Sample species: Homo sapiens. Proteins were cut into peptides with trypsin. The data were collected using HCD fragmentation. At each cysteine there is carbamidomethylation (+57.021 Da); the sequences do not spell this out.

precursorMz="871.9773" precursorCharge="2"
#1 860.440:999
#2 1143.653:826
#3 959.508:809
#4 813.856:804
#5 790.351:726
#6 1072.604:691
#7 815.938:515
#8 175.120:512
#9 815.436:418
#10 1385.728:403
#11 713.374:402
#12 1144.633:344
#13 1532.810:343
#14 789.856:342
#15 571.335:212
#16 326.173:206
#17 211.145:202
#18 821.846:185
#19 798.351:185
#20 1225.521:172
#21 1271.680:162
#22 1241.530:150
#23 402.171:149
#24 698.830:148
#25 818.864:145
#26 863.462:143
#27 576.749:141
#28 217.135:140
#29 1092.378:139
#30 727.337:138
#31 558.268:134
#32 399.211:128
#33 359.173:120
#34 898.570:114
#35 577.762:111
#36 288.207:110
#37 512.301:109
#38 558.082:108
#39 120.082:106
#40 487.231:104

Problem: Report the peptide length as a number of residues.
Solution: It contains 15 residues.

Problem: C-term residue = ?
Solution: R (arginine).

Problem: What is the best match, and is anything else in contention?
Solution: IPFNQALVFSNLHSR - 99%

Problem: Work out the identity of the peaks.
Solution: 120.082 (imm F) | 175.120 (y1) | 211.145 (b2) | 359.173 (int PFN) | 399.211 (y3) | 487.231 (int PFNQ) | 512.301 (y4) | 558.268 (int PFNQA) | 713.374 (y6) | 815.436 (y14^2+) | 815.938 (y14^2+ M+1) | 860.440 (y7) | 863.462 (parent-NH3^2+) | 959.508 (y8) | 1072.604 (y9) | 1143.653 (y10) | 1271.680 (y11) | 1385.728 (y12) | 1532.810 (y13)

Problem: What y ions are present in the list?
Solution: y1, y3, y4, y6, y7, y8, y9, y10, y11, y12, y13 and y14.

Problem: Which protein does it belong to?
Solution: Probable ATP-dependent RNA helicase DDX20 (DDX20, Q9UHI6), residues 307 to 321.